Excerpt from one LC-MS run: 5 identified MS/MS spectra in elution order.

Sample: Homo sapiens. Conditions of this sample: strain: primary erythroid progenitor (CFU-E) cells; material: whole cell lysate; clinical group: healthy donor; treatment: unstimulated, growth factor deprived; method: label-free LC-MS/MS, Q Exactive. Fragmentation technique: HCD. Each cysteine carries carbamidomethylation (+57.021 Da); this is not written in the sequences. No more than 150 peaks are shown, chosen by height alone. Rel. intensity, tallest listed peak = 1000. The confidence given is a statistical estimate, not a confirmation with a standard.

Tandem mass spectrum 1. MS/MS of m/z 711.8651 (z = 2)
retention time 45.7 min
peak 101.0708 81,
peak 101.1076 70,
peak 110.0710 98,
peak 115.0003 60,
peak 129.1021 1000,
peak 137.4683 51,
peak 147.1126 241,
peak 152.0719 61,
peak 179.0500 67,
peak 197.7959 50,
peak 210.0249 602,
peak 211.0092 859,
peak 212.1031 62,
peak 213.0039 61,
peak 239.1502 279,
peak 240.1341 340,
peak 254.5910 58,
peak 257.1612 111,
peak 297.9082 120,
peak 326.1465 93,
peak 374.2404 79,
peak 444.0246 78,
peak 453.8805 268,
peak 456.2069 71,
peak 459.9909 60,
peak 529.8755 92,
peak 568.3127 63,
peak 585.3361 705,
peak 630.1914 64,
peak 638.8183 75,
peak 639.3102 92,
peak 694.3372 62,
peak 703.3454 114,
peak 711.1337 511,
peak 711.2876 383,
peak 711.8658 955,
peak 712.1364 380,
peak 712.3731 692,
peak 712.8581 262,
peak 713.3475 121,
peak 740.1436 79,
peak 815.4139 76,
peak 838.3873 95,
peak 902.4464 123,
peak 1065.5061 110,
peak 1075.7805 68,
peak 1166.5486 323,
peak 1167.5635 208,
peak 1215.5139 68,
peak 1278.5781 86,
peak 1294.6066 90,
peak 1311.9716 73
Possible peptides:
1. KQTYSTEPNNLK (99%)
Protein's organism: Homo sapiens; Stretches of unproven order: T6-E7, P8-N9, N10-L11
Labelled peaks: imm. Q (101.0708); a1 (101.1076); y1-H2O (129.1021); y1 (147.1126); int. PN (212.1031); b2-H2O (239.1502); b2-NH3 (240.1341); b2 (257.1612); y3 (374.2404); y5-NH3 (568.3127); y5 (585.3361); b11^2 (638.8183); y11-NH3^2 (639.3102); precursor-NH3^2 (703.3454); y7 (815.4139); b7 (838.3873); y8 (902.4464); y9 (1065.5061); y10 (1166.5486); y11 (1294.6066)

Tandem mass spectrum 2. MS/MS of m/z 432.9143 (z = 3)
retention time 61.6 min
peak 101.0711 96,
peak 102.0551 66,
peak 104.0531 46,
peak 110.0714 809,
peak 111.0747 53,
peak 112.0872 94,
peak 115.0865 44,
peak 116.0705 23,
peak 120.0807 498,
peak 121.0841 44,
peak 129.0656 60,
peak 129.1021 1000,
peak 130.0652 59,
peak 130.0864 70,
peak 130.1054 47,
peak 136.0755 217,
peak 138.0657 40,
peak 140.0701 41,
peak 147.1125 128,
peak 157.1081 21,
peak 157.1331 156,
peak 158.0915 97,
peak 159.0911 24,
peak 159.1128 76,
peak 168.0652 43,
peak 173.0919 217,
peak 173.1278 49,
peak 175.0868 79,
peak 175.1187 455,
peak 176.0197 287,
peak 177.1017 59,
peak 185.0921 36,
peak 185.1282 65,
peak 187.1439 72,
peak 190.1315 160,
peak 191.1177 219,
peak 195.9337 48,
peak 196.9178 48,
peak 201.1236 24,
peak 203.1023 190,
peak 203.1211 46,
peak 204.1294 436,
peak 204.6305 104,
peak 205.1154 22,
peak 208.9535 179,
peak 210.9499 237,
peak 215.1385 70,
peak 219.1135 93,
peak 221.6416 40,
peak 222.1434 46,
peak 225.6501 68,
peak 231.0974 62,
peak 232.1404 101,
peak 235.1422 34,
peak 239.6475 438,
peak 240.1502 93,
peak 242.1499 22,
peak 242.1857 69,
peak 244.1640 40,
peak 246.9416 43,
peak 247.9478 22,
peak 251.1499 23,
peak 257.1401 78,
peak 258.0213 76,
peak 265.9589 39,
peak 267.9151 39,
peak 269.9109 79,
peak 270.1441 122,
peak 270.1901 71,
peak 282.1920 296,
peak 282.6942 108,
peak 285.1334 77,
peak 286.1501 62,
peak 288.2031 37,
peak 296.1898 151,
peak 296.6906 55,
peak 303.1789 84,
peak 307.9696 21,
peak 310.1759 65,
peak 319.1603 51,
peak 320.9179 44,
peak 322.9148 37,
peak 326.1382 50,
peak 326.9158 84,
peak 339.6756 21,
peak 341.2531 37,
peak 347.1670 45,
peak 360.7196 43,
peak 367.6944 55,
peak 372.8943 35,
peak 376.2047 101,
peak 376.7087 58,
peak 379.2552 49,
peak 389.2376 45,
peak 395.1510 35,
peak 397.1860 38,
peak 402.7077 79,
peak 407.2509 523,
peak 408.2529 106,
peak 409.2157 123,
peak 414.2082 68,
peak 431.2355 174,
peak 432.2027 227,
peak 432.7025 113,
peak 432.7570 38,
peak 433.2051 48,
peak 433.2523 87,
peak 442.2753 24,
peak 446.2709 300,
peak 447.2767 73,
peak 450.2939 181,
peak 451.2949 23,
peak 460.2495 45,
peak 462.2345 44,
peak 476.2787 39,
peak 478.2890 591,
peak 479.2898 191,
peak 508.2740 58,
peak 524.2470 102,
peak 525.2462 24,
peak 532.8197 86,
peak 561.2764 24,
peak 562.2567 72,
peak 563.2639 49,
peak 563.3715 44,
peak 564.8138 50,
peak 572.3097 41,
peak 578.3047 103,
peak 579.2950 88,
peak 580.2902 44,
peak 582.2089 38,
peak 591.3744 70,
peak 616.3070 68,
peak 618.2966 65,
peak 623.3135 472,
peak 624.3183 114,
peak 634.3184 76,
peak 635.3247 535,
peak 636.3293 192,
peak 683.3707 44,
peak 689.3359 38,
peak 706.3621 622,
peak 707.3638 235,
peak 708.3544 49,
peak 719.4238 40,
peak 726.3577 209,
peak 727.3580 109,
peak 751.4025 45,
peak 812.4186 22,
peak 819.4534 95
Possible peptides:
1. RLHALAGFQQR (99%)
Stretches of unproven order: R1-L2
Labelled peaks: imm. Q (101.0711); imm. H (110.0714); imm. H M+1 (111.0747); imm. R-NH3 (112.0872); imm. F (120.0807); imm. F M+1 (121.0841); int. AG (129.0656); y1-H2O (157.1081); int. AL-CO (157.1331); y1-NH3 (158.0915); y1 (175.1187); int. AL (185.1282); b3^2 (204.1294); b3^2 M+1 (204.6305); b4^2 (239.6475); b4^2 M+1 (240.1502); int. LAG (242.1499); int. LH (251.1499); b2 (270.1901); y2-NH3 (286.1501); b5^2 (296.1898); b5^2 M+1 (296.6906); y2 (303.1789); a3 (379.2552); b3-H2O (389.2376); b3 (407.2509); b3 M+1 (408.2529); y3-NH3 (414.2082); y3 (431.2355); a4 (450.2939); a4 M+1 (451.2949); b4 (478.2890); b4 M+1 (479.2898); y4-NH3 (561.2764); y4 (578.3047); b5 (591.3744); y5-NH3 (618.2966); y5 (635.3247); y5 M+1 (636.3293); y6-NH3 (689.3359); y6 (706.3621); y6 M+1 (707.3638); b7 (719.4238); y7 (819.4534)

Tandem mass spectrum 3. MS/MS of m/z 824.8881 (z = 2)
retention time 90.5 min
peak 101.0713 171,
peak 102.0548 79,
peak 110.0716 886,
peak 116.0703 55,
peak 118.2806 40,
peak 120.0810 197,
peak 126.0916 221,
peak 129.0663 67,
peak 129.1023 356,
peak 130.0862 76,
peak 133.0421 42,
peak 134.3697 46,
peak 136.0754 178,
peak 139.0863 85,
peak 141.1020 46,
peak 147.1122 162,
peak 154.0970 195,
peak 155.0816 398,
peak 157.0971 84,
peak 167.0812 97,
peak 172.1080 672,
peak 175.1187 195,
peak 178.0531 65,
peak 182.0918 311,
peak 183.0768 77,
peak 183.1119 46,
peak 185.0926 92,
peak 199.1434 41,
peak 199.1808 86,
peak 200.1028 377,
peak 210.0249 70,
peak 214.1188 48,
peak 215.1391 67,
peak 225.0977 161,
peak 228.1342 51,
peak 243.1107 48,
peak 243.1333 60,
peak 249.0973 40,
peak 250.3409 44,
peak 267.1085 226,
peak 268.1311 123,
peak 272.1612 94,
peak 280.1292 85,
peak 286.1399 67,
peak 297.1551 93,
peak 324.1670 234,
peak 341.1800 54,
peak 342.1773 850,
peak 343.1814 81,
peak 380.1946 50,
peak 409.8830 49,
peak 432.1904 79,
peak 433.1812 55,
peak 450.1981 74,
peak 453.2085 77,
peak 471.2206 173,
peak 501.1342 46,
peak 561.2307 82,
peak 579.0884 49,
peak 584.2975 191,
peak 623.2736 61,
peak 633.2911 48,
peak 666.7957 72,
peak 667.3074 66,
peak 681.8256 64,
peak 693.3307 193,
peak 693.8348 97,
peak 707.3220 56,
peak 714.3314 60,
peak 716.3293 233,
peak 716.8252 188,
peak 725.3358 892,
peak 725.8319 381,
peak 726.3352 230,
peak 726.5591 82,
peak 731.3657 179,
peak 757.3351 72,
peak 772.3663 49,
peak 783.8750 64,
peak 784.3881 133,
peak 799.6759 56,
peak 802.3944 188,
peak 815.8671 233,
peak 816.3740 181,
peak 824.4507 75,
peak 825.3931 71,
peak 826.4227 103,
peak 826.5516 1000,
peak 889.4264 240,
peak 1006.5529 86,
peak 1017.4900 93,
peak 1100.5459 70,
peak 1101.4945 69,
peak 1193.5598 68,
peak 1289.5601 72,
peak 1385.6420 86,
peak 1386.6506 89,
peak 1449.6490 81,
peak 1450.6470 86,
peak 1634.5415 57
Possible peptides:
1. QAPSTM[Oxidation]QSAFLEHSV (99%)
Protein's organism: Homo sapiens; Stretches of unproven order: Q1-A2, T5-M6, H13-V15
Labelled peaks: a1 (101.0713); imm. E (102.0548); imm. H (110.0716); imm. F (120.0810); int. PS-CO (157.0971); int. PS-H2O (167.0812); a2 (172.1080); b2-H2O (182.0918); b2-NH3 (183.0768); int. PS (185.0926); b2 (200.1028); int. LE-CO (215.1391); int. HS (225.0977); int. LE (243.1333); int. EH-H2O (249.0973); int. EH (267.1085); b3-NH3 (280.1292); int. PST (286.1399); b3 (297.1551); y3-H2O (324.1670); y3 (342.1773); y3 M+1 (343.1814); y4-H2O (453.2085); y4 (471.2206); int. PSTM[Oxidation]Q (561.2307); y5 (584.2975); y11^2 (633.2911); y13-CH4SO^2 (693.3307); y13-CH4SO^2 M+1 (693.8348); y13-H2O^2 (716.3293); y13-H2O^2 M+1 (716.8252); y13^2 (725.3358); y13^2 M+1 (725.8319); y13^2 M+2 (726.3352); y6 (731.3657); b14-H2O^2 (757.3351); y7-H2O (784.3881); y7 (802.3944); precursor-H2O^2 (815.8671); precursor-H2O^2 M+1 (816.3740); y8 (889.4264); y9 (1017.4900); b12-H2O (1289.5601); y13 (1449.6490); y13 M+1 (1450.6470)

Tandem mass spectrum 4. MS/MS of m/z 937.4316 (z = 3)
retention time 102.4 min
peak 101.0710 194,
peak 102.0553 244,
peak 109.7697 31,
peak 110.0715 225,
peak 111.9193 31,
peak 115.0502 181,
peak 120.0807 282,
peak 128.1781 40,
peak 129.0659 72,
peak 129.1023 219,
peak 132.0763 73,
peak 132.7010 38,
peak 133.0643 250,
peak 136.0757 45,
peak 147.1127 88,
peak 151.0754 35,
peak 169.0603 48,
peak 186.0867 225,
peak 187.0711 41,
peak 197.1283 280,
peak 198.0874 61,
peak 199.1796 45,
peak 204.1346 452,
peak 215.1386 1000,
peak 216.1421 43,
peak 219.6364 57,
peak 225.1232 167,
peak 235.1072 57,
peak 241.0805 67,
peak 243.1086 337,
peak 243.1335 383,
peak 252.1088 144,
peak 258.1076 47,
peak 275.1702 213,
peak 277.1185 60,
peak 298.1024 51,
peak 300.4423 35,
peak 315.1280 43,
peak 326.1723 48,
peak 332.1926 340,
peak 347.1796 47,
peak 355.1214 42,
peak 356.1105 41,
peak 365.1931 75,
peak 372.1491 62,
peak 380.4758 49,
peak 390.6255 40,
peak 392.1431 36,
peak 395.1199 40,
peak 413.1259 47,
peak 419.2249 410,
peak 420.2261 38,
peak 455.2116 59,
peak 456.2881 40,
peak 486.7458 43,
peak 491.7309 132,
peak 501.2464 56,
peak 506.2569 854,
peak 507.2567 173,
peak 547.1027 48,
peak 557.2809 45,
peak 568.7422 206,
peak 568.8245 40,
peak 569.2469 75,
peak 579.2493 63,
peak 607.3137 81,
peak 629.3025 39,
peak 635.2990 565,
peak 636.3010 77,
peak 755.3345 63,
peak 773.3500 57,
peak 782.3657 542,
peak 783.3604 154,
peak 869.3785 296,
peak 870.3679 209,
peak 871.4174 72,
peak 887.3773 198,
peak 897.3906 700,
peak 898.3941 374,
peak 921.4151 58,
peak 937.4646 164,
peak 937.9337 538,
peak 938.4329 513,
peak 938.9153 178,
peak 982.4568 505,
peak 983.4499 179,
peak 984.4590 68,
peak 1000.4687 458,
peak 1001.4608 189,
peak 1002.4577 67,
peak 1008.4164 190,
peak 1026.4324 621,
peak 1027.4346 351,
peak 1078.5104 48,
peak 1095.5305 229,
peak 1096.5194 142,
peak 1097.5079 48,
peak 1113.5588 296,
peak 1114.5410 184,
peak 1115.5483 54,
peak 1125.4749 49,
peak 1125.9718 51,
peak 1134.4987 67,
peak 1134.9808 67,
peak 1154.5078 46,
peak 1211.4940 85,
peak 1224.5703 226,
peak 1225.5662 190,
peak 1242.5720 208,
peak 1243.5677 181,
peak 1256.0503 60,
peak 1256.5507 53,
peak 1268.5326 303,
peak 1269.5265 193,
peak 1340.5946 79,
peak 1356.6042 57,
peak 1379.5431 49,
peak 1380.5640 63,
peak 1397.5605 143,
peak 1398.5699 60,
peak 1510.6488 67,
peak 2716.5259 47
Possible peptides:
1. [Carbamyl]-EKEIETYHNLLEGGQEDFESSGAGK (85%)
2. EK[Carbamyl]EIETYHNLLEGGQEDFESSGAGK (15%)
The peaks do not settle the modification site.
Protein's organism: Homo sapiens; Stretches of unproven order: E1-K2, E3-I4, E5-T6, Y7-L10
Labelled peaks for the leading candidate: imm. Q (101.0710); imm. E (102.0553); imm. H (110.0715); int. GG (115.0502); imm. F (120.0807); int. GA (129.0659); y1-H2O (129.1023); imm. Y (136.0757); y1 (147.1127); b2^2 (151.0754); int. EG-H2O (169.0603); int. GQ (186.0867); int. EG (187.0711); y2 (204.1346); int. EI-CO (215.1386); int. EI-CO M+1 (216.1421); int. EI-H2O (225.1232); int. GGQ (243.1086); int. EI (243.1335); int. HN (252.1088); int. QE (258.1076); y3 (275.1702); int. FE (277.1185); int. GQE (315.1280); y4 (332.1926); int. HNL (365.1931); int. EGGQ (372.1491); int. EDF (392.1431); y5 (419.2249); y5 M+1 (420.2261); y6 (506.2569); y6 M+1 (507.2567); y11-H2O^2 (568.7422); y11-H2O^2 M+1 (569.2469); y7 (635.2990); y7 M+1 (636.3010); b6 (773.3500); y8 (782.3657); y9 (897.3906); y9 M+1 (898.3941); y10-H2O (1008.4164); y10 (1026.4324); y10 M+1 (1027.4346); y21^2 (1134.4987); y11 (1154.5078); y12 (1211.4940); y13 (1268.5326); y13 M+1 (1269.5265); y14-H2O (1379.5431); y14-NH3 (1380.5640); y14 (1397.5605); y14 M+1 (1398.5699); y15 (1510.6488)

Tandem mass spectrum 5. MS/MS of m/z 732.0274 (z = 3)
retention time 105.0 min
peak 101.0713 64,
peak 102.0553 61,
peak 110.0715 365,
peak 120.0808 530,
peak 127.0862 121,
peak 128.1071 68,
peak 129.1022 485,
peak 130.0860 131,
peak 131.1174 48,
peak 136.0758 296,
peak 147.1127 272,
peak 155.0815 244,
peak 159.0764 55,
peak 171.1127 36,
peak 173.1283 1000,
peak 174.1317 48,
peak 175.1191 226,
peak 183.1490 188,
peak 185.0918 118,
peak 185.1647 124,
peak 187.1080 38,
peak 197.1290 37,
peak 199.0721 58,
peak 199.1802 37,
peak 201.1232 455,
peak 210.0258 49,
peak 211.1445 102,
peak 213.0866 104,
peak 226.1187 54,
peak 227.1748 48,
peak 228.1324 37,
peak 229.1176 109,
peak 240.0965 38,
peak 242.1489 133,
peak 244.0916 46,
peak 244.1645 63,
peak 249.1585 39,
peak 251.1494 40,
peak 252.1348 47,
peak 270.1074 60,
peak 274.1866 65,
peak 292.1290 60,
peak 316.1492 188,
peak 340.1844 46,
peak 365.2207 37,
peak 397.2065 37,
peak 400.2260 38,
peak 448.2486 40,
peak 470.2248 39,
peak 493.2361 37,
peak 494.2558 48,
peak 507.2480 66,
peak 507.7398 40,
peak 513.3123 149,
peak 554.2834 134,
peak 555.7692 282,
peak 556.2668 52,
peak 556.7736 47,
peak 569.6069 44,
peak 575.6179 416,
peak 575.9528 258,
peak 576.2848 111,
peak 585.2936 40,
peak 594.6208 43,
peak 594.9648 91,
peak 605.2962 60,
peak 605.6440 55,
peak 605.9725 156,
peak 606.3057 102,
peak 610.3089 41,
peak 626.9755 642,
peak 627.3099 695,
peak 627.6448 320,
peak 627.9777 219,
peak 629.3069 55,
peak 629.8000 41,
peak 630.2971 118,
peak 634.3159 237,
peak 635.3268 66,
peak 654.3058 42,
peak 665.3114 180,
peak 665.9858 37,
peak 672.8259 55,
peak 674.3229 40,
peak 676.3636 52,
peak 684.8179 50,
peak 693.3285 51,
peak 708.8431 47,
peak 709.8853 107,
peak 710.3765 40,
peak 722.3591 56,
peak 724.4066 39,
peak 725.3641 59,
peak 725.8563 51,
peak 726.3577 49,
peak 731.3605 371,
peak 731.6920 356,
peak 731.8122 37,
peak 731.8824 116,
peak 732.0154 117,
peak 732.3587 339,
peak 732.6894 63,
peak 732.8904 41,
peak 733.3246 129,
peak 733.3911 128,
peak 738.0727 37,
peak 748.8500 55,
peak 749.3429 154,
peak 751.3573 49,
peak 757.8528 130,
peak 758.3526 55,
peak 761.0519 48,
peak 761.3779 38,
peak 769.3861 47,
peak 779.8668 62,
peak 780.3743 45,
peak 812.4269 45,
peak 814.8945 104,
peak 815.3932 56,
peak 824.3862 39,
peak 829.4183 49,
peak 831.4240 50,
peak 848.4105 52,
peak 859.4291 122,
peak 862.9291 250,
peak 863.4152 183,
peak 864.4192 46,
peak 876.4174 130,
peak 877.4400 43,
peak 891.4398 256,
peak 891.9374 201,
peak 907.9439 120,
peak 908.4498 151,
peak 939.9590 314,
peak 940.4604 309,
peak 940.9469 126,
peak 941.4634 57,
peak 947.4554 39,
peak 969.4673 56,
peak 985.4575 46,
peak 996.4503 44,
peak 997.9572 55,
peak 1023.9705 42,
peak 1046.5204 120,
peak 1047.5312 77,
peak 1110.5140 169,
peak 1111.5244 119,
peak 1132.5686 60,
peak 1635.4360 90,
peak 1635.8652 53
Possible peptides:
1. SLDPGPLEQFPHSM[Oxidation]EPQLR (99%)
Protein's organism: Homo sapiens; Stretches of unproven order: S1-L2, P6-L7, S13-E15, P16-L18
Labelled peaks: imm. Q (101.0713); imm. E (102.0553); imm. H (110.0715); imm. F (120.0808); a2 (173.1283); a2 M+1 (174.1317); y1 (175.1191); b2 (201.1232); int. PGP (252.1348); int. DPG (270.1074); b3 (316.1492); int. PLE (340.1844); int. GPLE (397.2065); b5 (470.2248); int. PGPLE (494.2558); y8^2 (507.2480); y4 (513.3123); y9^2 (555.7692); y9^2 M+1 (556.2668); y9^2 M+2 (556.7736); y16^3 (626.9755); y16^3 M+1 (627.3099); y16^3 M+2 (627.6448); y16^3 M+3 (627.9777); y10^2 (629.3069); y11-NH3^2 (684.8179); y11^2 (693.3285); y12-CH4SO^2 (725.8563); y12-CH4SO^2 M+1 (726.3577); y12-H2O^2 (748.8500); y12-NH3^2 (749.3429); y12^2 (757.8528); y12^2 M+1 (758.3526); y7-CH4SO (812.4269); y15-CH4SO^2 (859.4291); y14^2 (862.9291); y7 (876.4174); y15^2 (891.4398); y15^2 M+1 (891.9374); y16^2 (939.9590); y16^2 M+1 (940.4604); y8-NH3 (996.4503); y9 (1110.5140); y9 M+1 (1111.5244)